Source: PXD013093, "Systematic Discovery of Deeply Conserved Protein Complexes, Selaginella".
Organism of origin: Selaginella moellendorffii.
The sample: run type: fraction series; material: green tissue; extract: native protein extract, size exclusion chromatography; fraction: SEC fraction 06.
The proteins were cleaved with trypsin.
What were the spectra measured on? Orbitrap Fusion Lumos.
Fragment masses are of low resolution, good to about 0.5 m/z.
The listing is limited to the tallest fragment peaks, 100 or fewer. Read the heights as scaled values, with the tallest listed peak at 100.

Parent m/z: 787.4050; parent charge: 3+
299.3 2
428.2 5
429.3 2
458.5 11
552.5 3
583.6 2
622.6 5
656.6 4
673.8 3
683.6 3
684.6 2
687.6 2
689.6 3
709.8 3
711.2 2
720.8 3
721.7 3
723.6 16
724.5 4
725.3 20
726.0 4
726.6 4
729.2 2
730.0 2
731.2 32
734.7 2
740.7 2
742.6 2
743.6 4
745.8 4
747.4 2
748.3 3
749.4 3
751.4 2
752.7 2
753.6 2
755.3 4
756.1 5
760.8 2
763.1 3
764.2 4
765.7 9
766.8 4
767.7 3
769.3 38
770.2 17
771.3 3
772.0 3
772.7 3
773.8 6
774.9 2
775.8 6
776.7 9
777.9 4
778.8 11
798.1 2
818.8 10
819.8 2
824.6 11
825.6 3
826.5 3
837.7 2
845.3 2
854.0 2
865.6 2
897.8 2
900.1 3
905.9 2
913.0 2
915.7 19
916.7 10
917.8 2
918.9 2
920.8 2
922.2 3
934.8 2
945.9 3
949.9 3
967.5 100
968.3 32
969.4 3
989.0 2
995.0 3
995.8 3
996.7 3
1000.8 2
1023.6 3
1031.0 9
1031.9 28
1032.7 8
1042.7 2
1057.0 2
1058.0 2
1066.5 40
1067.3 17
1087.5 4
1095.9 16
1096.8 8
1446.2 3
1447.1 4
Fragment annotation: 689.6 is y(7); 915.7 is y(9); 458.5 is y(9)^2; 656.6 is y(13)^2; 769.3 is y(15)^2; 967.5 is y(19)^2; 1031.9 is y(20)^2; 1095.9 is y(21)^2; 731.2 is y(21)^3; 299.3 is b(3); 428.2 is b(4); 824.6 is b(8); 723.6 is b(14)^2; 996.7 is y(10)-H2O; 818.8 is y(16)^2 or y(8); 825.6 is b(8) iso1; 916.7 is y(9) iso1
ID: AVQEPEAVPKPEAVPEAAEEAAK
Confidence: 99%
Calculated monoisotopic mass: 2359.1907 Da | Intensity explained: 45% | Bond coverage: 7 of 22 | From protein: Uncharacterized protein (SELMODRAFT_446268, D8SPZ7) | Protein positions: 1327-1349 | Taxon: Selaginella moellendorffii | Residues the ladder does not order: A1-V2, P5-V8, P9-K10, P11-V14, P15-E16, A17-K23